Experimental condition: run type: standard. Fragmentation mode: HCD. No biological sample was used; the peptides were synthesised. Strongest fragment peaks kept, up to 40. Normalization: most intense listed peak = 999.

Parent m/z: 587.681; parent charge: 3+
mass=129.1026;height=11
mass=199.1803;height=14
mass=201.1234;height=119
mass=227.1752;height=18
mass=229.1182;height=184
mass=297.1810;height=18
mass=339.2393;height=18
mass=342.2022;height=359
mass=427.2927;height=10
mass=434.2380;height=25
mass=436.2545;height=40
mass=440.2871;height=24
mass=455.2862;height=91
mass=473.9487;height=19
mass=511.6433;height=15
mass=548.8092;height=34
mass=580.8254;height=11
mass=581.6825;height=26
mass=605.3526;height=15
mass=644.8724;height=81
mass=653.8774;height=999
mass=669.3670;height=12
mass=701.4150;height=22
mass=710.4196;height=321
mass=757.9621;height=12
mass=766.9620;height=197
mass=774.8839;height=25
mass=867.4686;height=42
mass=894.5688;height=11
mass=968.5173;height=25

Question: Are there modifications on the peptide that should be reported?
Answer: The answer is no.

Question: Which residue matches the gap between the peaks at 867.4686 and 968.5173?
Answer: The interval measures 101.0487 and matches threonine (T), residue mass 101.0477.

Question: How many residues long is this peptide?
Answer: Residues: 16.

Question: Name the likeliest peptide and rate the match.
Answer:
1. DLLLPIKTPTTNAVHK | near certain, 99%

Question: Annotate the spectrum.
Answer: 129.1026 -> y1-H2O; 199.1803 -> internal LL-CO; 201.1234 -> a2; 227.1752 -> internal LL; 229.1182 -> b2; 339.2393 -> internal PIK; 342.2022 -> b3; 427.2927 -> a4; 434.2380 -> y8++; 440.2871 -> internal PIKT; 455.2862 -> b4; 473.9487 -> y13+++; 511.6433 -> y14+++; 548.8092 -> y10++; 581.6825 -> precursor-H2O+++; 605.3526 -> y11++; 644.8724 -> y12-H2O++; 653.8774 -> y12++; 669.3670 -> y6; 701.4150 -> y13-H2O++; 710.4196 -> y13++; 757.9621 -> y14-H2O++; 766.9620 -> y14++; 867.4686 -> y8; 894.5688 -> b8; 968.5173 -> y9